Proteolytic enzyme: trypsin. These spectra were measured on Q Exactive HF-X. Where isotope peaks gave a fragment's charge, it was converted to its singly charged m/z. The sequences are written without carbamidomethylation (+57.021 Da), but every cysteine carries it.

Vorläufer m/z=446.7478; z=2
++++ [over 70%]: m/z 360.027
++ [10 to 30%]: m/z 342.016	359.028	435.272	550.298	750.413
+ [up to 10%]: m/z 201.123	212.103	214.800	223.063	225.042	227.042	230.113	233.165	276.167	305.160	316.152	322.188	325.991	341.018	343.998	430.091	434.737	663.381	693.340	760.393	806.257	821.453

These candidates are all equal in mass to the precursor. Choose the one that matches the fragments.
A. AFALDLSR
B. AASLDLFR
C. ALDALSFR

AASLDLFR (B). Matched b and y fragment ions: 1 for A, 7 for B and 2 for C.

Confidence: 99%
Assignments: {"y6": 750.413, "y4": 550.298, "y3": 435.272, "y5": 663.381, "y2-NH3": 305.160, "b3-H2O": 212.103, "int(SLD)": 316.152, "b3": 230.113, "y2": 322.188, "y7": 821.453}